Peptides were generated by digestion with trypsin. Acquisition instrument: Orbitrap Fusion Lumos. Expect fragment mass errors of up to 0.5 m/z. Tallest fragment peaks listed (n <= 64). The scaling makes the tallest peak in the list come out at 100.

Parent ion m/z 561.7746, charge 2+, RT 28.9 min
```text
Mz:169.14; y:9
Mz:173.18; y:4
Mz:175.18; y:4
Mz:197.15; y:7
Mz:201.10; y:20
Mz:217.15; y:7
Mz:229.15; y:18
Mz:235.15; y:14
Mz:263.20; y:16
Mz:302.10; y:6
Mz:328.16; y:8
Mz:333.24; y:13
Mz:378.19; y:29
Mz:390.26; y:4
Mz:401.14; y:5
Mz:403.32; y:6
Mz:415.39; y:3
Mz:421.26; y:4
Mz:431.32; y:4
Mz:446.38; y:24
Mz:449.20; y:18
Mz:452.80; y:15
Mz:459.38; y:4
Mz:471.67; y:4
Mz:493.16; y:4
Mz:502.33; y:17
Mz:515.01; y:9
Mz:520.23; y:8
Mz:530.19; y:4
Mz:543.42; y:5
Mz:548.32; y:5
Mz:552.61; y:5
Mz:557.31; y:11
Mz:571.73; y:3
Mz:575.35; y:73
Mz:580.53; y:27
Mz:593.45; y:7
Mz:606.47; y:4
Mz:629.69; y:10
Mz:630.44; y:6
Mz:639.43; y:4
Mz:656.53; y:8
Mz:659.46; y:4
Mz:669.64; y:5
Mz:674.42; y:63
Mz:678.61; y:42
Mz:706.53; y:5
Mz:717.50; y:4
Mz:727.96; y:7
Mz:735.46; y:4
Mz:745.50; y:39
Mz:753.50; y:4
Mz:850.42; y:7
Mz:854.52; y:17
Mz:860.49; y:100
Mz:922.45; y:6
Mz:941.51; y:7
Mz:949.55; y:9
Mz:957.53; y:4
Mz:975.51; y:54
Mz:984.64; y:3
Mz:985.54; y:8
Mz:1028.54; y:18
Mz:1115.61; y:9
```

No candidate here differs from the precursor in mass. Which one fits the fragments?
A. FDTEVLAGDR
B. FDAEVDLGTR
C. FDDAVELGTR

(C)

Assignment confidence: near certain, 99%
Fragment matches: 175.18 [y1]; 333.24 [y3]; 446.38 [y4]; 575.35 [y5]; 674.42 [y6]; 745.50 [y7]; 860.49 [y8]; 975.51 [y9]; 263.20 [b2]; 378.19 [b3]; 449.20 [b4]; 548.32 [b5]; 557.31 [y5-H2O]; 957.53 [y9-H2O]; 530.19 [b5-H2O]; 235.15 [a2]; 421.26 [a4]